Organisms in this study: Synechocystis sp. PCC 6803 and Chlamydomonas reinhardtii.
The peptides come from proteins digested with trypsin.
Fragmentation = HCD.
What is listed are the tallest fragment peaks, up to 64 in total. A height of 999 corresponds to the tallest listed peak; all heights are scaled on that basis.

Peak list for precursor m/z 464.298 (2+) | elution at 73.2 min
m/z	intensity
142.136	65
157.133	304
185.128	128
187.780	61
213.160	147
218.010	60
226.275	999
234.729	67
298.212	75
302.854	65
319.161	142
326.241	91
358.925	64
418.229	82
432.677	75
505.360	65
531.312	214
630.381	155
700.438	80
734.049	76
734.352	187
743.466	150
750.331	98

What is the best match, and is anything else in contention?
ALLVLVGDK
ID confidence: 99%

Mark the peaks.
a(2) at 157.13 | b(2) at 185.13 | b(3) at 298.21 | y(3) at 319.16 | internal LLV at 326.24 | y(4) at 418.23 | y(5) at 531.31 | y(6) at 630.38 | y(7) at 743.47

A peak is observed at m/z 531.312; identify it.
m/z: 531.312 | Ion: y(5) | Description: the last 5 residues (LVGDK), charge 1+